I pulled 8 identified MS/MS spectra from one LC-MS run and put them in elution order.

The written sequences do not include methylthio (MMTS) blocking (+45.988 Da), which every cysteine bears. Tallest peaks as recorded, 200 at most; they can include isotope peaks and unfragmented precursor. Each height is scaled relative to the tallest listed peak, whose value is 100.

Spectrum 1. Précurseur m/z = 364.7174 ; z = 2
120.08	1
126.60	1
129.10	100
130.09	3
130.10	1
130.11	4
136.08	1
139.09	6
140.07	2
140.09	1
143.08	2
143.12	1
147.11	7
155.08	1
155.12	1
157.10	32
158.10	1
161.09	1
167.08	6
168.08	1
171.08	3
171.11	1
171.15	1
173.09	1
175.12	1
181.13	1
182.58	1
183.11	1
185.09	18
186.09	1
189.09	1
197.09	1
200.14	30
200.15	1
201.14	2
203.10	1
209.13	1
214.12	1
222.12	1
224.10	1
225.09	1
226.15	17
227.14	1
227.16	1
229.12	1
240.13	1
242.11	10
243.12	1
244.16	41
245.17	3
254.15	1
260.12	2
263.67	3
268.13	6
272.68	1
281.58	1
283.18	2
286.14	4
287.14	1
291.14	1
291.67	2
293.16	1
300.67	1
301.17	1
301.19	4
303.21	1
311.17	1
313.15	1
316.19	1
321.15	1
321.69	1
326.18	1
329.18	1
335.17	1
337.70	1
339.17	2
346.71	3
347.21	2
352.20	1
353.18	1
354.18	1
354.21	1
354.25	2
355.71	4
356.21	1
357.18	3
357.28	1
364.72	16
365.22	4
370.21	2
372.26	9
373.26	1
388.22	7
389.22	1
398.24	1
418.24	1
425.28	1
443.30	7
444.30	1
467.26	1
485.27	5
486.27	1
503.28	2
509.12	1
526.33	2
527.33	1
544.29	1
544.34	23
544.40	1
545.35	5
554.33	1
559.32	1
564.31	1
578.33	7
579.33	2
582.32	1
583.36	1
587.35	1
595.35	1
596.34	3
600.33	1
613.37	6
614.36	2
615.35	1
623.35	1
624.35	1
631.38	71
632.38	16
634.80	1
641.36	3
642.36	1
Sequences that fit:
#1 PSTAKPK (0.99)
Mods: none
Precursor mass error: -3.6 ppm
Explained intensity: 87%
Assignments: y1-H2O = 129.10, y6 = 631.38, y2 = 244.16, a2 = 157.10, int. AK = 200.14, y5 = 544.34, b2 = 185.09, y2-H2O = 226.15, y6 isotope = 632.38, p++ = 364.72, int. STA-H2O = 242.11, y3 = 372.26, y1 = 147.11, int. STAK = 388.22, y4 = 443.30, b2-H2O = 167.08, b3-H2O = 268.13, y6-H2O = 613.37, y5 isotope = 545.35, b5 = 485.27, int. TAK = 301.19, y1-H2O isotope = 130.11, p-H2O++ = 355.71, p++ isotope = 365.22, b3 = 286.14, y2 isotope = 245.17, y1-NH3 = 130.09, int. ST-H2O = 171.08, b4 = 357.18, y5-H2O++ = 263.67, y5-H2O = 526.33, b4-H2O = 339.17, y3-H2O = 354.25, int. TAK-H2O = 283.18, int. STA = 260.12, b6++ = 291.67, int. AK isotope = 201.14, y2-H2O isotope = 227.16, a6 = 554.33, int. TAKP = 398.24, y3 isotope = 373.26, int. ST = 189.09, b5 isotope = 486.27, b6 = 582.32, y6++ = 316.19, y4-H2O = 425.28, a2 isotope = 158.10, b2 isotope = 186.09, int. TA = 173.09, int. TA-H2O = 155.08, y4 isotope = 444.30, int. ST-CO = 161.09, int. STA-H2O isotope = 243.12, int. STAK isotope = 389.22, b3 isotope = 287.14, b6-H2O = 564.31, y2-NH3 = 227.14, y5++ = 272.68, p-NH3++ = 356.21, a4 = 329.18, b5-H2O = 467.26, b2-H2O isotope = 168.08

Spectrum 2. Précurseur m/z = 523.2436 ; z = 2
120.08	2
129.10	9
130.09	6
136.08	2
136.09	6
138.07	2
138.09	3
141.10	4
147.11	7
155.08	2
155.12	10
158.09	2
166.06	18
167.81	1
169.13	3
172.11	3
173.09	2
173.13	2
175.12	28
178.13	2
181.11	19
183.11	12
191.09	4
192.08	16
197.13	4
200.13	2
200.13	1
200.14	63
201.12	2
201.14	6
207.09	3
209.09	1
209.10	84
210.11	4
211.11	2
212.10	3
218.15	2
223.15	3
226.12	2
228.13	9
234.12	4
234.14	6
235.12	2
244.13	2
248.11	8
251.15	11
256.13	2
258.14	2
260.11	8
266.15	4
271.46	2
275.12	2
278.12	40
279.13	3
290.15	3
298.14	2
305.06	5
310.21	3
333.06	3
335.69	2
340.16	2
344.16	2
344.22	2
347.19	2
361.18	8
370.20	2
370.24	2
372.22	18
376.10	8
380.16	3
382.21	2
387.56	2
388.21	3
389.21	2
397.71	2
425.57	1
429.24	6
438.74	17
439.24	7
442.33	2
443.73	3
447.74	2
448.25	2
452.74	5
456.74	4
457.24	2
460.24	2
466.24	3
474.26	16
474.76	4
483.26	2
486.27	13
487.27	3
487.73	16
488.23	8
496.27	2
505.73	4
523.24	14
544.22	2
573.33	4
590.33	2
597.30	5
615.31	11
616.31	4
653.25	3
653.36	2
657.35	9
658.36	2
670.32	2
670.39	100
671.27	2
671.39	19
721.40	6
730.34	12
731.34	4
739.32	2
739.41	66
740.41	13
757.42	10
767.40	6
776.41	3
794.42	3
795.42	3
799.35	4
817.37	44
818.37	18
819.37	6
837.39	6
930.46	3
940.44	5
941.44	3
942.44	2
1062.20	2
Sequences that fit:
#1 AHS(ph)PVIADR (0.99)
Mods: phosphorylation on S3
Precursor mass error: -2.6 ppm
Explained intensity: 47%
Assignments: y6 = 670.39, b2 = 209.10, y7-H3PO4 = 739.41, b3-H3PO4 = 278.12, y1 = 175.12, a2 = 181.11, y6 isotope = 671.39, y8-H3PO4++ = 438.74, y8++ = 487.73, p++ = 523.24, y7-H3PO4 isotope = 740.41, y3 = 361.18, y8++ isotope = 488.23, b3 = 376.10, y8-H3PO4++ isotope = 439.24, y7 = 837.39, int. HS(ph) = 305.06, y5 = 573.33, b2-H2O = 191.09, b2 isotope = 210.11, int. PV = 197.13, b3-H3PO4 isotope = 279.13, y2 = 290.15, int. PVI = 310.21, int. PV-CO = 169.13, y6-NH3 = 653.36, y6++ = 335.69, y1-NH3 = 158.09, y7-H3PO4++ = 370.20, int. PVIAD = 496.27, y3-NH3 = 344.16

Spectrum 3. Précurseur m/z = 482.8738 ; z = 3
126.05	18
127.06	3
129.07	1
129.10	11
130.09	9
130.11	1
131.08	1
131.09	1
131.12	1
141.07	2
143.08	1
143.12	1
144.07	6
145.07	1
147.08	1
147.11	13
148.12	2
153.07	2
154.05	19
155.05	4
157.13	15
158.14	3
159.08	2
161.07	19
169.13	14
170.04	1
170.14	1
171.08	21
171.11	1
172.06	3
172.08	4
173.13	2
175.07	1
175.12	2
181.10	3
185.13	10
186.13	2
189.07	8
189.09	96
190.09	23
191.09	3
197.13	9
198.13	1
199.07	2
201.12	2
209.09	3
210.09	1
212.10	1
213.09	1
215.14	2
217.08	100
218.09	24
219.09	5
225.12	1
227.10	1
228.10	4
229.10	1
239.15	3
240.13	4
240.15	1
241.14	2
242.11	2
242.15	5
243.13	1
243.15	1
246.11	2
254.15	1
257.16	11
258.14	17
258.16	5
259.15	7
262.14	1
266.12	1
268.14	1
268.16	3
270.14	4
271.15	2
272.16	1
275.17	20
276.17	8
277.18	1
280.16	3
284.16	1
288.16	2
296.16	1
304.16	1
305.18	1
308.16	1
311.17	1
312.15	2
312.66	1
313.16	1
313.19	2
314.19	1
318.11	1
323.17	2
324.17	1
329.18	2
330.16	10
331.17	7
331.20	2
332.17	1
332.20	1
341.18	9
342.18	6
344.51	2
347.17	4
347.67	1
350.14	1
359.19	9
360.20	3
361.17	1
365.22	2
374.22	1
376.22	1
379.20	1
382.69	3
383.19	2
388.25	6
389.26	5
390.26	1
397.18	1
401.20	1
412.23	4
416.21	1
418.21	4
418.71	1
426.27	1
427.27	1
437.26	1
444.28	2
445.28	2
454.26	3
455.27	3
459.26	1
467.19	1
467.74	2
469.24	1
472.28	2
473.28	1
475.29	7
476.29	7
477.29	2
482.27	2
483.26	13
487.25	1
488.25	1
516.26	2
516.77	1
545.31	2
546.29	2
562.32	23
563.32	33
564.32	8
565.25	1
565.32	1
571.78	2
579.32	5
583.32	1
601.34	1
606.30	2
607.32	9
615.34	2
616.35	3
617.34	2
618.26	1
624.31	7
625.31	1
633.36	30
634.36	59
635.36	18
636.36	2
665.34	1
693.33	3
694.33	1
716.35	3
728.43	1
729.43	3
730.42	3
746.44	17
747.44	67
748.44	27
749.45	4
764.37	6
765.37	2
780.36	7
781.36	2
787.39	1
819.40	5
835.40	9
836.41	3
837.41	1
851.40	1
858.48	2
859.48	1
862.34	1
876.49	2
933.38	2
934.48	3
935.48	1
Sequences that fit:
#1 GMEPVAAS(ph)PDHQK (0.99)
Mods: phosphorylation on S8
Precursor mass error: -1.0 ppm
Explained intensity: 17%
Assignments: y2 = 275.17, a2 = 161.07, y2-NH3 = 258.14, y1 = 147.11, y1-H2O = 129.10, y2-H2O = 257.16, y8-H3PO4 = 835.40, y1-NH3 = 130.09, b2 = 189.07, y2 isotope = 276.17, y5 = 624.31, y2-NH3 isotope = 259.15, y7-H3PO4 = 764.37, y3 = 412.23, y8-H3PO4++ = 418.21, y6-H3PO4++ = 347.17, y6-H3PO4 = 693.33, y8-H3PO4 isotope = 836.41, y9-H3PO4 = 934.48, y7-H3PO4++ = 382.69, y8 = 933.38, y10-H3PO4++ = 516.26, y1 isotope = 148.12, y9-H3PO4++ = 467.74, y5-H2O = 606.30, y7-H3PO4++ isotope = 383.19, y7-H3PO4 isotope = 765.37, y5 isotope = 625.31, y9-H3PO4 isotope = 935.48, y8++ = 467.19, y1-H2O isotope = 130.11, y8-H3PO4 2nd isotope = 837.41, y6-H3PO4++ isotope = 347.67, y2 2nd isotope = 277.18, y8-H3PO4++ isotope = 418.71, y10-H3PO4++ isotope = 516.77, y10++ = 565.25, y7 = 862.34, y6-H3PO4 isotope = 694.33, y1-NH3 isotope = 131.09, b3 = 318.11

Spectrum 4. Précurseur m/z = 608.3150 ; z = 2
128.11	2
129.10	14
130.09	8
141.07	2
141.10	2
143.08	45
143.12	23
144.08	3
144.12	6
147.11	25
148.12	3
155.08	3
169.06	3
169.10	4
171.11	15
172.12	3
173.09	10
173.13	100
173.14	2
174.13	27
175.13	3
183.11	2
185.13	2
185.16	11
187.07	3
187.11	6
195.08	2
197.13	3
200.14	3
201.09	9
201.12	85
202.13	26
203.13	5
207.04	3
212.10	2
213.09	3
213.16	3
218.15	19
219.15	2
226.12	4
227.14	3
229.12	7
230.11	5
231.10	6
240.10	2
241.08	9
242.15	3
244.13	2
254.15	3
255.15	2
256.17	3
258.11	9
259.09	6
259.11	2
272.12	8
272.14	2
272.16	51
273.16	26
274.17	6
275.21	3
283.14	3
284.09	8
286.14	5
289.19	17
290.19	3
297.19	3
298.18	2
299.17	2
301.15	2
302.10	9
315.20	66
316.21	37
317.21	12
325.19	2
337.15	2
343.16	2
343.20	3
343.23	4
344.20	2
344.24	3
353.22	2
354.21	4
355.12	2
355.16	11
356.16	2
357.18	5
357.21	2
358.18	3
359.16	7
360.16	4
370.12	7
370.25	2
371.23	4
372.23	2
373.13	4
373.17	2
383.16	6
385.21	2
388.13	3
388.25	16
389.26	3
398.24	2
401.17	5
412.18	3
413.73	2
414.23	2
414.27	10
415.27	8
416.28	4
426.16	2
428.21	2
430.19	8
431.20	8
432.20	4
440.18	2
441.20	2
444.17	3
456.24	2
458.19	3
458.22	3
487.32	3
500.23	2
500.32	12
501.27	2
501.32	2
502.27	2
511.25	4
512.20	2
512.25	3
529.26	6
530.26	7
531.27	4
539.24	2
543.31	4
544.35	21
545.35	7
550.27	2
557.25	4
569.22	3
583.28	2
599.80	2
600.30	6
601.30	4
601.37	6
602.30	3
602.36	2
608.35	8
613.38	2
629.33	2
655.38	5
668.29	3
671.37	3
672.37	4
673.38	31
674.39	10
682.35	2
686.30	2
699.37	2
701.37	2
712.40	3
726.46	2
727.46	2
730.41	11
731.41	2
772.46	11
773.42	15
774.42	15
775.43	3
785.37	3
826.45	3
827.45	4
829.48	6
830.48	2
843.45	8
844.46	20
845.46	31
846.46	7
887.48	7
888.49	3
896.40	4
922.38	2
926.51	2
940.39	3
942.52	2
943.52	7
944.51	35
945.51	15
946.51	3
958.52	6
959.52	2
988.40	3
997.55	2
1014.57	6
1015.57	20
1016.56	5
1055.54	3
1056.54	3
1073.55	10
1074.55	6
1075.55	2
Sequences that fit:
#1 AAEGDVEGVVAAK (0.99)
Mods: none
Precursor mass error: +1.0 ppm
Explained intensity: 39%
Assignments: y2-NH3 = 201.12, y3-NH3 = 272.16, b2 = 143.08, y10 = 944.51, y7 = 673.38, y2-NH3 isotope = 202.13, y1 = 147.11, y6 = 544.35, y2 = 218.15, y3 = 289.19, y4 = 388.25, y10 isotope = 945.51, y1-H2O = 129.10, y8 = 772.46, y7 isotope = 674.39, y11 = 1073.55, int. EGD = 302.10, int. AEG = 258.11, y1-NH3 = 130.09, int. EGD-H2O = 284.09, b3 = 272.12, y6 isotope = 545.35, y9 = 887.48, y11 isotope = 1074.55, int. VEG = 286.14, int. EGDV = 401.17, y7-H2O = 655.38, y2-NH3 2nd isotope = 203.13, y4-NH3 = 371.23, int. AEGD = 373.13, y9 isotope = 888.49, y11-H2O = 1055.54, y11-H2O isotope = 1056.54, y4 isotope = 389.26, y10 2nd isotope = 946.51, y5 = 487.32, b2 isotope = 144.08, y2-H2O = 200.14, int. VAA = 242.15, b5 = 444.17, y3 isotope = 290.19, int. GVV = 256.17, y1 isotope = 148.12, p-NH3++ = 599.80, b5-H2O = 426.16, int. VEGV = 385.21, a3 = 244.13, y2 isotope = 219.15, y4-H2O = 370.25, y11 2nd isotope = 1075.55, int. AEG isotope = 259.11, int. AEG-H2O = 240.10

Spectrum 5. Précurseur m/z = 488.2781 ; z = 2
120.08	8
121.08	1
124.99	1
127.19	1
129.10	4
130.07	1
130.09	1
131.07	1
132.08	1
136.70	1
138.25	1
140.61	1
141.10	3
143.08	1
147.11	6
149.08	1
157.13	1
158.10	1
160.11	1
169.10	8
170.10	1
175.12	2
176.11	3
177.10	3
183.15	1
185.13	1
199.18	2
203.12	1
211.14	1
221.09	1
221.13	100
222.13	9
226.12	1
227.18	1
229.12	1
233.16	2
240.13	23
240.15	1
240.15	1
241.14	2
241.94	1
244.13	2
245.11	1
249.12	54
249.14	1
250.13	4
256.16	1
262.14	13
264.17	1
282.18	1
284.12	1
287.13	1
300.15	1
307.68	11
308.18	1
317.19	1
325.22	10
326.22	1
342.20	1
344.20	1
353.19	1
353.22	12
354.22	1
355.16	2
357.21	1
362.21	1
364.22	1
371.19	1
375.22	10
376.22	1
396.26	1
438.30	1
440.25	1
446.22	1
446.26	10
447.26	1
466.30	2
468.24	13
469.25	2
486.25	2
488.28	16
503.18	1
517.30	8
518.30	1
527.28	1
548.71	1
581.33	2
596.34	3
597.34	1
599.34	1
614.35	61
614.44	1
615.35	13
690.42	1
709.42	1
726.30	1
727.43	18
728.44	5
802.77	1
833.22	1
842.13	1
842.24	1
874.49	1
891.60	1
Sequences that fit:
#1 TFIPAALDK (0.99)
Mods: none
Precursor mass error: -2.1 ppm
Explained intensity: 89%
Assignments: a2 = 221.13, y6 = 614.35, b2 = 249.12, int. PAA = 240.13, y7 = 727.43, p++ = 488.28, y2 = 262.14, int. PAALD = 468.24, y6 isotope = 615.35, int. IPAA = 353.22, y6++ = 307.68, y3 = 375.22, y4 = 446.26, a2 isotope = 222.13, int. PA = 169.10, immonium F = 120.08, y5 = 517.30, y1 = 147.11, y7 isotope = 728.44, b2 isotope = 250.13, y1-H2O = 129.10, int. PA-CO = 141.10, y6-H2O = 596.34, int. PAALD isotope = 469.25, int. PAA isotope = 241.14, y2-H2O = 244.13, int. IP = 211.14, int. IPA = 282.18, int. IPAA isotope = 354.22, int. AALD = 371.19, int. AL-CO = 157.13, y4 isotope = 447.26, int. AL = 185.13, y3 isotope = 376.22, y1-NH3 = 130.09, y6++ isotope = 308.18, int. ALD = 300.15, y5 isotope = 518.30, int. IP-CO = 183.15, b3 = 362.21, immonium F isotope = 121.08, y7-H2O = 709.42, y6-H2O isotope = 597.34, int. AA = 143.08, y3-H2O = 357.21, int. PA isotope = 170.10, y2-NH3 = 245.11, int. LD = 229.12, y7++ = 364.22, b3-H2O = 344.20, int. AAL = 256.16

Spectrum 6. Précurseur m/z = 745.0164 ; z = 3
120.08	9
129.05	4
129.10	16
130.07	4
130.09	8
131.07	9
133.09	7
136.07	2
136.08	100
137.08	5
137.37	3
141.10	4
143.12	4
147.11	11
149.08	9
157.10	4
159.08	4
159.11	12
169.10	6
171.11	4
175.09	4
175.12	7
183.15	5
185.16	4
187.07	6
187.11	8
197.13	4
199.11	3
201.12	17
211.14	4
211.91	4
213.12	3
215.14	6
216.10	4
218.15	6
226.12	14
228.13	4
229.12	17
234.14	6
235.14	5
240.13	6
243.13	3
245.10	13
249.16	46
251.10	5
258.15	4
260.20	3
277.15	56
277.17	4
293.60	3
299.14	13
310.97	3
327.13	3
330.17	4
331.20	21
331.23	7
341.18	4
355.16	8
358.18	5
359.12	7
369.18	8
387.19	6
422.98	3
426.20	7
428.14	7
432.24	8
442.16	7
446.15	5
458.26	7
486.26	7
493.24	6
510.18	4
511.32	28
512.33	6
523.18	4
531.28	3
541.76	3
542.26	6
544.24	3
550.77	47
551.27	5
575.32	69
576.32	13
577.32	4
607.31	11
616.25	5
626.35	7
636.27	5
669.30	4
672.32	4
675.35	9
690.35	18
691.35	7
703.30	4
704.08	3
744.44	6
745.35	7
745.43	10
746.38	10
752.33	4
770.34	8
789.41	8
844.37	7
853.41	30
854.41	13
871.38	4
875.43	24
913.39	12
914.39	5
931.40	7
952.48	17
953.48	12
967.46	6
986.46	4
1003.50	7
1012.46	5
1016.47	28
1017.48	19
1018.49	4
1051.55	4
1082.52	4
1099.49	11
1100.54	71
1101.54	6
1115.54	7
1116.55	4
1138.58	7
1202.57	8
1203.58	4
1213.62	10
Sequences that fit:
#1 VETGVGEGDSVSVYYDPM(ox)IAK at M+1 (0.95)
Mods: oxidation on M18
Explained intensity: 47%
Assignments: immonium Y = 136.08, y5 = 575.32, y7 = 853.41, y5-CH4SO = 511.32, y8 = 1016.47, y8 isotope = 1017.48, y6 = 690.35, y8-CH4SO = 952.48, a2 = 201.12, b2 = 229.12, y1-H2O = 129.10, y5 isotope = 576.32, y7 isotope = 854.41, y8-CH4SO isotope = 953.48, b10-H2O = 913.39, y1 = 147.11, b12-H2O = 1099.49, y1-NH3 = 130.09, y7-CH4SO = 789.41, b4-H2O = 369.18, y10 = 1202.57, y10-CH4SO = 1138.58, b10 = 931.40, b9 = 844.37, a5 = 458.26, int. GEGD = 359.12, int. YYD = 442.16, y3 = 331.23, y6-CH4SO = 626.35, y6 isotope = 691.35, y9 = 1115.54, b5 = 486.26, int. TGV-H2O = 240.13, y5-CH4SO isotope = 512.33, b4 = 387.19, y2 = 218.15, immonium Y isotope = 137.08, b11-H2O = 1012.46, b10-H2O isotope = 914.39, int. PM(ox)I = 358.18, y10 isotope = 1203.58, y8 2nd isotope = 1018.49, int. TGV = 258.15, b3 = 330.17, y9 isotope = 1116.55, b7 = 672.32, int. YDPM(ox) = 523.18

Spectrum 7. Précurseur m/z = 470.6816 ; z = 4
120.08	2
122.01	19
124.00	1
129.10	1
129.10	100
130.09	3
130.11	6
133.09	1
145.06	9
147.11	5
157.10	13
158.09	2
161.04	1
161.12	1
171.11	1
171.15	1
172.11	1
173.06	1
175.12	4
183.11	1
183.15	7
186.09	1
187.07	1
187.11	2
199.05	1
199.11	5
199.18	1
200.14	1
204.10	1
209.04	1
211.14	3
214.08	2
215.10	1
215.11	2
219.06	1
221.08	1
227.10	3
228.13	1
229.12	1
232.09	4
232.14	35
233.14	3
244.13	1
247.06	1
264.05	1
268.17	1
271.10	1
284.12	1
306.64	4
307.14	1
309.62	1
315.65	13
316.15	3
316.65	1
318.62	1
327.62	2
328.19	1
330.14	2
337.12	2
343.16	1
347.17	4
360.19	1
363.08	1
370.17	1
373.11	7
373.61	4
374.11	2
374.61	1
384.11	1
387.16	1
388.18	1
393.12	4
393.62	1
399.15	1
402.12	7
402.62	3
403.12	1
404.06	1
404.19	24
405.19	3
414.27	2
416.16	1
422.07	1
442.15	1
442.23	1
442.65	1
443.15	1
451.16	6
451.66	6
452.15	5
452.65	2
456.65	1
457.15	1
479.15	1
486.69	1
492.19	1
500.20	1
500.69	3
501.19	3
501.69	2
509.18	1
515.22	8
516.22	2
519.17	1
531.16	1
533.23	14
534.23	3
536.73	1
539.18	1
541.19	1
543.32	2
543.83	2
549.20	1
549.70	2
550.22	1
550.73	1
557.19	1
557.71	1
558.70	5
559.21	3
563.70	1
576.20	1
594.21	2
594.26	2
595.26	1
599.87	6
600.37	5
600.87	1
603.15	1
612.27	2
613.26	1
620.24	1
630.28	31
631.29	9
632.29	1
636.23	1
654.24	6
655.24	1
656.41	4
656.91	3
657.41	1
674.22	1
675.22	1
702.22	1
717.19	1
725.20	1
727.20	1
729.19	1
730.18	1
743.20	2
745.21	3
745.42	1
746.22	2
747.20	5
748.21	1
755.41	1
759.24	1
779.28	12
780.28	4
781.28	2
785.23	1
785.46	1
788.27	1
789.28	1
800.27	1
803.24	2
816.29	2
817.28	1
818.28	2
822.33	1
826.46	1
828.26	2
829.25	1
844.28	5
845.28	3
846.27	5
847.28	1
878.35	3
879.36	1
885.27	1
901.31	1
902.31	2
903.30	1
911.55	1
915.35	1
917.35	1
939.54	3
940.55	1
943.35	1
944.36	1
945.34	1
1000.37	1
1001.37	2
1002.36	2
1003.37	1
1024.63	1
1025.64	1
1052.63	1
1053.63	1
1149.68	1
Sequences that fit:
#1 GVSGSCNIDVVCPEGDGR with an aluminium ion in place of three protons (+23.958 Da); the site is not settled (0.90)
Assignments: a2 = 129.10, y2 = 232.14, y4 = 404.19, b2 = 157.10, int. SG = 145.06, y7++ = 402.12, a2 isotope = 130.11, y6 = 654.24, y10++ = 558.70, y1 = 175.12, y7-H2O++ = 393.12, y3 = 347.17, int. SGS = 232.09, y4 isotope = 405.19, y2 isotope = 233.14, y7++ isotope = 402.62, y10++ isotope = 559.21, int. SGS-H2O = 214.08, y1-NH3 = 158.09, y2-NH3 = 215.11, y6++ = 327.62, int. VS = 187.11, y8 = 902.31, y9 = 1001.37, y7 = 803.24, y10-H2O++ = 549.70, y3-NH3 = 330.14, y6-H2O = 636.23, int. CN = 264.05, int. DV = 215.10, int. NI-CO = 200.14, y6 isotope = 655.24, y9-H2O++ = 492.19, int. CP = 247.06, int. ID = 229.12, y6-H2O++ = 318.62, int. CP-CO = 219.06, b3 = 244.13, b5-H2O = 370.17, y5 = 557.19, int. NID = 343.16, y8-NH3 = 885.27, y4-NH3 = 387.16, b5 = 388.18, int. NI = 228.13, y7-H2O = 785.23, y7-H2O++ isotope = 393.62, y5-H2O = 539.18, int. IDV = 328.19, b6-H2O = 519.17, int. NIDV = 442.23, a5 = 360.19, int. GD = 173.06, y7++ 2nd isotope = 403.12

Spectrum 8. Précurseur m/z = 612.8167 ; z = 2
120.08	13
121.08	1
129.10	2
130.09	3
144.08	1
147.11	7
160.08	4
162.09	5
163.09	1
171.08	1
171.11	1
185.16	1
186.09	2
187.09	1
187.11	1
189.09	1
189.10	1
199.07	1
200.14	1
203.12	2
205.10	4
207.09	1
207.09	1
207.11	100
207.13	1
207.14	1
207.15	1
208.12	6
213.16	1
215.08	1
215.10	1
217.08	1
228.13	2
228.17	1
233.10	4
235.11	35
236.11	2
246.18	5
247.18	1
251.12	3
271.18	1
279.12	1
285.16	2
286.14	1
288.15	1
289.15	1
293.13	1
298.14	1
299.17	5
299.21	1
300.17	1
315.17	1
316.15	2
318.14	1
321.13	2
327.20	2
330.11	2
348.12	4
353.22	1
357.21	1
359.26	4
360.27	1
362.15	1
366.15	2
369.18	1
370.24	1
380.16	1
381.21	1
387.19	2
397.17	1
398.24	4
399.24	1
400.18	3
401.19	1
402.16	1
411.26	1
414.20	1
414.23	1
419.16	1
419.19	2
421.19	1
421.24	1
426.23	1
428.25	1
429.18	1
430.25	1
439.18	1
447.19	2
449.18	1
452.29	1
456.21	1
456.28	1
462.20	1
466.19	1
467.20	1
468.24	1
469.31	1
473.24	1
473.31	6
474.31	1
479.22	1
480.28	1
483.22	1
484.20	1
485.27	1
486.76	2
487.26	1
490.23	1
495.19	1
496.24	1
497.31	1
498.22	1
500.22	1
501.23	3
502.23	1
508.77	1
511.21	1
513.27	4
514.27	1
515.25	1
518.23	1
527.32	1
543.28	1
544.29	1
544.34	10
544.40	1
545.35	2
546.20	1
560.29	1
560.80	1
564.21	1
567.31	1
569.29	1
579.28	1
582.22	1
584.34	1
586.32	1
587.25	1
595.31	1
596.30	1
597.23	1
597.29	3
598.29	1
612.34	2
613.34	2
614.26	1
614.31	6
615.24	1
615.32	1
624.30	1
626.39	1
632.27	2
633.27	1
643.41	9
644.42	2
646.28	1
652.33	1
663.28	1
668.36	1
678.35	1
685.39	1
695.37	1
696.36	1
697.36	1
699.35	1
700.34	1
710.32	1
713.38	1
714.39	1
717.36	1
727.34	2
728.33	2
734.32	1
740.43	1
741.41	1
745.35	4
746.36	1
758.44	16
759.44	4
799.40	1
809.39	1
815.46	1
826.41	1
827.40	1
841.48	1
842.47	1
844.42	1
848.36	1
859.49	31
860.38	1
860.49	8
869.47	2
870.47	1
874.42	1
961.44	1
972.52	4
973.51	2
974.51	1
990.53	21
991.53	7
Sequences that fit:
#1 SFMTDVANLVK (0.99)
Mods: none
Precursor mass error: -2.6 ppm
Explained intensity: 77%
Assignments: a2 = 207.11, b2 = 235.11, y8 = 859.49, y9 = 990.53, y7 = 758.44, immonium F = 120.08, y5 = 544.34, y6 = 643.41, y8 isotope = 860.49, y1 = 147.11, y9 isotope = 991.53, y4 = 473.31, y2 = 246.18, int. ANL = 299.17, int. MT = 233.10, y3 = 359.26, int. MT-CO = 205.10, y7 isotope = 759.44, int. VANL = 398.24, int. MTD = 348.12, y9-H2O = 972.52, y1-NH3 = 130.09, int. FM-CO = 251.12, int. DVAN = 400.18, int. TDV = 316.15, int. VAN = 285.16, b3 = 366.15, int. NL = 228.13, y1-H2O = 129.10, b2 isotope = 236.11, y9-H2O++ = 486.76, int. AN = 186.09, y6 isotope = 644.42, int. MTDV = 447.19, int. NLV = 327.20, int. TDVA = 387.19, y5 isotope = 545.35, int. MTD-H2O = 330.11, y4-NH3 = 456.28, y8-H2O = 841.48, int. TD = 217.08, y8-NH3 = 842.47, int. NL-CO = 200.14, int. FM = 279.12, int. MT-H2O = 215.08, int. DV = 215.10, int. DVA = 286.14, y5-NH3 = 527.32, y4 isotope = 474.31, b4 = 467.20, int. DV-CO = 187.11, y9-H2O++ isotope = 487.26, y7-NH3 = 741.41, b5-H2O = 564.21, int. AN isotope = 187.09, int. LV-CO = 185.16, immonium F isotope = 121.08, b4-H2O = 449.18, b8-H2O = 848.36, int. FMT = 380.16, int. DVAN isotope = 401.19, y10-H2O++ = 560.29, y2-H2O = 228.17, y3 isotope = 360.27, y8-H2O++ = 421.24, b9-H2O = 961.44, b6-H2O = 663.28, b5 = 582.22, y10-H2O++ isotope = 560.80, int. VANL isotope = 399.24, int. TDV-H2O = 298.14, int. ANL isotope = 300.17, int. FMTD = 495.19, y2 isotope = 247.18, int. TD-CO = 189.09, b7-H2O = 734.32, int. VA = 171.11, y8++ = 430.25, y7-H2O = 740.43, y6-NH3 = 626.39, int. TD-H2O = 199.07, int. FMT-H2O = 362.15, int. LV = 213.16

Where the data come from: The sample was prepared from Marchantia polymorpha. Cleaved with trypsin. The fragmentation method was HCD, and the measurements were made on Orbitrap Exploris 480.